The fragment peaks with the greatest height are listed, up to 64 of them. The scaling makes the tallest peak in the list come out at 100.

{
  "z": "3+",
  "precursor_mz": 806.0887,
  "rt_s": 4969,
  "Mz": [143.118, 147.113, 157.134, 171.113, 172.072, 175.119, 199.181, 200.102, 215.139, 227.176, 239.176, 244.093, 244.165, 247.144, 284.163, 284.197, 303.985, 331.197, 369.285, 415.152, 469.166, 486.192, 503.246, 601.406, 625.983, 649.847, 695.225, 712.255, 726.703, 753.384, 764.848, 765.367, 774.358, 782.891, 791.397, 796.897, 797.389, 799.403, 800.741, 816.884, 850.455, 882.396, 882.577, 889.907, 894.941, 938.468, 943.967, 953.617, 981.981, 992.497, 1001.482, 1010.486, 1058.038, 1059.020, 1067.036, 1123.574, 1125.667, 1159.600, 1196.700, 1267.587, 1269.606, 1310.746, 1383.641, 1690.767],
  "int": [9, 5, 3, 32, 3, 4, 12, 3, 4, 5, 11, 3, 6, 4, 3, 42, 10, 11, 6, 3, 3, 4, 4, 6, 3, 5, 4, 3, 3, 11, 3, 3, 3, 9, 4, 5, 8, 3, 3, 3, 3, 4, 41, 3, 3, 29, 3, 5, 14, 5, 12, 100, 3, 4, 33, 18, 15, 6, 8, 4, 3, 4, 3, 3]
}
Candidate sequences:
#1 VALIGSPVDLTYRYDHLGDSPK [0.99]
Modified residues: none | Calculated monoisotopic mass: 2415.2434 Da | Mass error: +0.3 ppm | Matched intensity: 60% | Cleavages seen: 11 of 21 | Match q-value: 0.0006 | Organism: Bos taurus
Interpreted peaks:
* 143.118 = a2
* 147.113 = y1
* 171.113 = b2
* 199.181 = int. LI-CO
* 215.139 = int. LT
* 227.176 = int. LI
* 244.165 = y2
* 284.197 = b3
* 331.197 = y3
* 503.246 = y5
* 753.384 = y7
* 782.891 = y13(2+)
* 938.468 = y16(2+)
* 981.981 = y17(2+)
* 1001.482 = y18-H2O(2+)
* 1010.486 = y18(2+)
* 1058.038 = y19-H2O(2+)
* 1067.036 = y19(2+)
* 1123.574 = y20(2+)

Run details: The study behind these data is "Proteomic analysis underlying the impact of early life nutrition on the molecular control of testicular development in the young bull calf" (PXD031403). This sample is of Bos taurus origin. Sample conditions: material: testes parenchyma. Peptides were generated by digestion with trypsin. Setup: Q Exactive, HCD.